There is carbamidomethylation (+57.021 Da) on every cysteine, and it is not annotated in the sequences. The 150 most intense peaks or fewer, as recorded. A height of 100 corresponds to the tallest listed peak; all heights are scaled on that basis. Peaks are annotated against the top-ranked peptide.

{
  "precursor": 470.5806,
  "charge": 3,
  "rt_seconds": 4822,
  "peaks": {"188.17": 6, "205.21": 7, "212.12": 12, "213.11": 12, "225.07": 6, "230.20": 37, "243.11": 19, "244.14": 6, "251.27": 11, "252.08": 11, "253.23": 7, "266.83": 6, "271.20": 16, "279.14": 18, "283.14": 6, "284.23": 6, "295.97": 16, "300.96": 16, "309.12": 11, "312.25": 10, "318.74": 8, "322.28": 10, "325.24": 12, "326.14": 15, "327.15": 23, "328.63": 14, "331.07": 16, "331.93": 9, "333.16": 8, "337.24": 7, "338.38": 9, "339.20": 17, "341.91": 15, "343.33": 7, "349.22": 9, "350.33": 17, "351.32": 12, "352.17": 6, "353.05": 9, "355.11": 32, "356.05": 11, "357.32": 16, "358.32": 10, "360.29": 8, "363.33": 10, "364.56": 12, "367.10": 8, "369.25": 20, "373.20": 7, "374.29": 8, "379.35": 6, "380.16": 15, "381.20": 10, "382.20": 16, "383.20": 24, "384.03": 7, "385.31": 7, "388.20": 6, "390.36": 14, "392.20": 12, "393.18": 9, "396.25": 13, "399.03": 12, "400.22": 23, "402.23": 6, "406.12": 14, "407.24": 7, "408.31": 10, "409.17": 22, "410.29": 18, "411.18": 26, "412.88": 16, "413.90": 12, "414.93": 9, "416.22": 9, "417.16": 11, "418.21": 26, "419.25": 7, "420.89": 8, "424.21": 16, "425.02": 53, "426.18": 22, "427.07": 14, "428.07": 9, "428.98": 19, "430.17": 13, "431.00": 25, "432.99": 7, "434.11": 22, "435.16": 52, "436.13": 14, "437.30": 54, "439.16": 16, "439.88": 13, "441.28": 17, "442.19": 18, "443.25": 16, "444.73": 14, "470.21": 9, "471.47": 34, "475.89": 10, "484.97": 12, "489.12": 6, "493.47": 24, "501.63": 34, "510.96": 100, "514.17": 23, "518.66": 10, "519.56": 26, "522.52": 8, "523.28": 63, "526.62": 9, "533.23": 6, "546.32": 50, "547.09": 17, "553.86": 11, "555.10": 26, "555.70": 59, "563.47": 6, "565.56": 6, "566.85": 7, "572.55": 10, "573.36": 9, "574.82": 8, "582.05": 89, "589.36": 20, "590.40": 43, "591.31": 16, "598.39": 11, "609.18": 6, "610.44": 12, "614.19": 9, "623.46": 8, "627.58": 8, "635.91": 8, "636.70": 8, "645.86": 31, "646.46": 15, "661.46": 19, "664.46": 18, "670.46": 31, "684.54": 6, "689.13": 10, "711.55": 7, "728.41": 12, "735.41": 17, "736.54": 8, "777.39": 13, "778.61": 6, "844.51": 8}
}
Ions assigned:
349.22 y_3
555.70 y_11++
230.20 b_2
514.17 b_6
728.41 b_8
582.05 b_12++
645.86 b_13++
437.30 b_9-H2O++
Sequences that fit:
* DNAAAALTYGITKT, very strong, 99%
Theoretical neutral mass: 1408.7198 Da | Precursor mass error: +0.1 ppm | Matched intensity: 13% | Taxon: Schizosaccharomyces pombe | Measured neutral mass: 1408.720 Da

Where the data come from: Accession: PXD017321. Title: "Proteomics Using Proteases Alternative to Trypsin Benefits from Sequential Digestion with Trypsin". Biological source: Schizosaccharomyces pombe OY26. Sample conditions: strain: oy26; material: whole cell lysate; extract: in-gel digest with AspN. The enzyme used for digestion was Asp-N. Peptides were fragmented with CID and the spectra were recorded on LTQ Orbitrap Elite. Fragment m/z values are accurate only to about 0.5.